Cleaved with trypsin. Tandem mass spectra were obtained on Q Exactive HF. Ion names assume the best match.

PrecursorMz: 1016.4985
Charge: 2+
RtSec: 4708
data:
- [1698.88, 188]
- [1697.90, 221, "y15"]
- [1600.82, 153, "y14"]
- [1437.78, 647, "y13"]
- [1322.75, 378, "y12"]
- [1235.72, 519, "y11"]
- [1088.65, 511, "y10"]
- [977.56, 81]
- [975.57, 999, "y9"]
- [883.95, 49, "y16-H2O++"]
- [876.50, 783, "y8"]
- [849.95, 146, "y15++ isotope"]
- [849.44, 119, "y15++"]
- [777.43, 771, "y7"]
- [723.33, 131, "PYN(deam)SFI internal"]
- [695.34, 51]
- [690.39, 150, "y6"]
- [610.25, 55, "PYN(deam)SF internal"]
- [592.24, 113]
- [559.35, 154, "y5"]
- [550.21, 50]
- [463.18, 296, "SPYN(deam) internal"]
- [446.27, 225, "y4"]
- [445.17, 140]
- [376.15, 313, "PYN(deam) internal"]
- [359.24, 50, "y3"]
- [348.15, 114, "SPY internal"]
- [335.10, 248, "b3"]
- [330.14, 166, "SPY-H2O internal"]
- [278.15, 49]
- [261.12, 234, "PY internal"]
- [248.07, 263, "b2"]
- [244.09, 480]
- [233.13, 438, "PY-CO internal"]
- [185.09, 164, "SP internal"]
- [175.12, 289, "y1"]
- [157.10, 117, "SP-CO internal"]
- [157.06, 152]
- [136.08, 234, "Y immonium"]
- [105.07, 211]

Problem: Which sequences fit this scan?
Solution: SC(cam)SPYN(deam)SFIVVSMLSAIR
Match probability: 0.99

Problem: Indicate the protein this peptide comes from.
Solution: Low-density lipoprotein receptor-related protein 2 (LRP2, P98164), residues 2057 to 2074.

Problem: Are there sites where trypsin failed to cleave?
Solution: Count: 0.

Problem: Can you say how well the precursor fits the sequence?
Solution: The error is +0.9 ppm, given a calculated m/z of 1016.4975.